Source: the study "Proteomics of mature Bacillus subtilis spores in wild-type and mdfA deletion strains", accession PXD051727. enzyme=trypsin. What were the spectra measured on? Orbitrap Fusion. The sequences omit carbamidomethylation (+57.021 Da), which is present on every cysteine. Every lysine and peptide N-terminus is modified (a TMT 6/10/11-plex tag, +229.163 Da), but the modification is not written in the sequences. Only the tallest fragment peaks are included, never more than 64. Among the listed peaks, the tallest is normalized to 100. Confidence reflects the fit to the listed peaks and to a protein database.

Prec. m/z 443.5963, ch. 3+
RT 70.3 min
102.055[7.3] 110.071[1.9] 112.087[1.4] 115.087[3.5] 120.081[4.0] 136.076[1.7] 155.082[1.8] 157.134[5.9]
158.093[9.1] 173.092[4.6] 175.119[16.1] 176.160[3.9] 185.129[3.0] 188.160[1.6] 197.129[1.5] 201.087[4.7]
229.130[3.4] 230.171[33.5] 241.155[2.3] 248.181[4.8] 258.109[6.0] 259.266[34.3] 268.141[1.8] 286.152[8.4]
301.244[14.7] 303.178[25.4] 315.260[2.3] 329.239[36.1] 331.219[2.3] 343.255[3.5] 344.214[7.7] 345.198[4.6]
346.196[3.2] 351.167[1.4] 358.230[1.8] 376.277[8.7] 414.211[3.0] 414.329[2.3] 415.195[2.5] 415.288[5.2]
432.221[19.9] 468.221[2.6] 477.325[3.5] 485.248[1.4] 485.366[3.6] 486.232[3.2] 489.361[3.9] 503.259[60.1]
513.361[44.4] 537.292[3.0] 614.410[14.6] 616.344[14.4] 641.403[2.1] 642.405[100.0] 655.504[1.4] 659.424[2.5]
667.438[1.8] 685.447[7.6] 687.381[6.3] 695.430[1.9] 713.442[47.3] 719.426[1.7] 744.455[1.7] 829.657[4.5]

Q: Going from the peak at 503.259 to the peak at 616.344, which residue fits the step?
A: Spacing 113.085 -> leucine or isoleucine (L/I), residue mass 113.084.

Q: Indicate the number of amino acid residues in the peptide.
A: Number of residues: 11.

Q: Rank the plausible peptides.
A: VLAEAIAEGAR
Est. probability: 99%

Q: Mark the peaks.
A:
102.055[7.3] [immonium E] 110.071[1.9] [unassigned] 112.087[1.4] [immonium R-NH3] 115.087[3.5] [unassigned] 120.081[4.0] [unassigned] 136.076[1.7] [unassigned] 155.082[1.8] [unassigned] 157.134[5.9] [internal LA-CO]
158.093[9.1] [y1-NH3] 173.092[4.6] [internal AE-CO] 175.119[16.1] [y1] 176.160[3.9] [unassigned] 185.129[3.0] [internal LA] 188.160[1.6] [unassigned] 197.129[1.5] [unassigned] 201.087[4.7] [internal AE]
229.130[3.4] [y2-NH3] 230.171[33.5] [intact tag] 241.155[2.3] [unassigned] 248.181[4.8] [unassigned] 258.109[6.0] [internal AEG] 259.266[34.3] [unassigned] 268.141[1.8] [unassigned] 286.152[8.4] [y3-NH3]
301.244[14.7] [a1] 303.178[25.4] [y3] 315.260[2.3] [unassigned] 329.239[36.1] [b1] 331.219[2.3] [unassigned] 343.255[3.5] [unassigned] 344.214[7.7] [unassigned] 345.198[4.6] [unassigned]
346.196[3.2] [unassigned] 351.167[1.4] [unassigned] 358.230[1.8] [unassigned] 376.277[8.7] [unassigned] 414.211[3.0] [y4-H2O] 414.329[2.3] [a2] 415.195[2.5] [y4-NH3] 415.288[5.2] [unassigned]
432.221[19.9] [y4] 468.221[2.6] [unassigned] 477.325[3.5] [unassigned] 485.248[1.4] [y5-H2O] 485.366[3.6] [a3] 486.232[3.2] [y5-NH3] 489.361[3.9] [unassigned] 503.259[60.1] [y5]
513.361[44.4] [b3] 537.292[3.0] [unassigned] 614.410[14.6] [a4] 616.344[14.4] [y6] 641.403[2.1] [unassigned] 642.405[100.0] [b4] 655.504[1.4] [unassigned] 659.424[2.5] [unassigned]
667.438[1.8] [unassigned] 685.447[7.6] [a5] 687.381[6.3] [y7] 695.430[1.9] [b5-H2O] 713.442[47.3] [b5] 719.426[1.7] [unassigned] 744.455[1.7] [unassigned] 829.657[4.5] [unassigned]

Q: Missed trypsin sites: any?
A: It has none.